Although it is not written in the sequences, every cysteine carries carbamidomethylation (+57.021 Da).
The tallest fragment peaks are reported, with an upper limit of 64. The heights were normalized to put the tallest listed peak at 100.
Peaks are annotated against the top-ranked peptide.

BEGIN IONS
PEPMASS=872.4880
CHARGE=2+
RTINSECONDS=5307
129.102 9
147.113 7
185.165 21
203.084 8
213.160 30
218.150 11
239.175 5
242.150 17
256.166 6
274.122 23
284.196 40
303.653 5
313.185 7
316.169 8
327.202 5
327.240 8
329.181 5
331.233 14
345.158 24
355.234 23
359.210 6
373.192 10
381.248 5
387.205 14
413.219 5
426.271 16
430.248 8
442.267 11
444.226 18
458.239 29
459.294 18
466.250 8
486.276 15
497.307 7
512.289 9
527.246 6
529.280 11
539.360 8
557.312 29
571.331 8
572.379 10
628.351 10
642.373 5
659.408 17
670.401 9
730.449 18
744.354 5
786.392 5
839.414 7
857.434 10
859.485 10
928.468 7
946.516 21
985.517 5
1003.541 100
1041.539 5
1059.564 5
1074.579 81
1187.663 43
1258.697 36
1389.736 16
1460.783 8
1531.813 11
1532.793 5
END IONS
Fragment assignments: 147.113 (y1); 218.150 (y2); 331.233 (y3); 459.294 (y4); 572.379 (y5); 659.408 (y6); 730.449 (y7); 859.485 (y8); 946.516 (y9); 1003.541 (y10); 1074.579 (y11); 1187.663 (y12); 1258.697 (y13); 1389.736 (y14); 1460.783 (y15); 1531.813 (y16); 213.160 (b2); 284.196 (b3); 355.234 (b4); 486.276 (b5); 557.312 (b6); 670.401 (b7); 129.102 (y1-H2O); 442.267 (y4-NH3); 529.280 (y11-NH3++); 185.165 (a2); 327.240 (a4); 203.084 (internal-AM); 242.150 (internal-LQ); 256.166 (internal-ALA); 274.122 (internal-AAM); 313.185 (internal-QLA); 316.169 (internal-MAL); 329.181 (internal-SLQ); 345.158 (internal-AAMA); 373.192 (internal-VAAM); 387.205 (internal-AMAL); 426.271 (internal-LQLA)
Likeliest peptide: IVAAMALAGSEASLQLAK 0.99
Theoretical neutral mass: 1742.9601 Da; Precursor mass error: +0.8 ppm; Share of listed intensity explained: 79%; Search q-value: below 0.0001; From protein: Aldehyde-alcohol dehydrogenase (adhE, A0AAX1K2M4); Position in protein: 45-62

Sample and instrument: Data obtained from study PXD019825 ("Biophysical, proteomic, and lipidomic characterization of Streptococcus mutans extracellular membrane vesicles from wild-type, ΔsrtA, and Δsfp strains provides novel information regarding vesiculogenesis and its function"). Taxonomy: Streptococcus mutans serotype C. Experimental condition: material: cytoplasmic membrane; medium: Terleckyj defined medium; genotype: wild type. Enzymatic digestion was performed using trypsin. Run on Q Exactive HF.